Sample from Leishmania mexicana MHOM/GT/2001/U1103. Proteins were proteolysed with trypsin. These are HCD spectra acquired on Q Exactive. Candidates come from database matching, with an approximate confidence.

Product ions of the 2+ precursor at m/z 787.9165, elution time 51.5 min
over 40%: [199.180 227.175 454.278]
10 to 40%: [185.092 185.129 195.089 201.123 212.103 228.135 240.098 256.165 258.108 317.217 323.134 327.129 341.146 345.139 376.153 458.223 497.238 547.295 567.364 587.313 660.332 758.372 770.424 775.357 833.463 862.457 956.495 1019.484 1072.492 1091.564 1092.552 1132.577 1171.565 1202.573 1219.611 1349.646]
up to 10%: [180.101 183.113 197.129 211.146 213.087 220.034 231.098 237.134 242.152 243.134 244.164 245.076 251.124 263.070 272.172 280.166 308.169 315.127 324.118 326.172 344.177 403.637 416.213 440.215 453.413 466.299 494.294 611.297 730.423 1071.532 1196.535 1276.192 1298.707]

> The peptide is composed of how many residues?
The peptide is 13 residues long.

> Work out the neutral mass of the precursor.
1573.818 Da, where the mass equals 2 times (m/z − 1.00728).

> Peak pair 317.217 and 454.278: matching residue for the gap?
Delta = 137.061; match: histidine (H) (residue mass 137.059).

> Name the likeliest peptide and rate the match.
LLEQTEMYLHGLK
Probability correct: 99%

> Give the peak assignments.
199.180 a2; 227.175 b2; 308.169 internal LHG; 317.217 y3; 454.278 y4; 567.364 y5; 730.423 y6; 1219.611 y10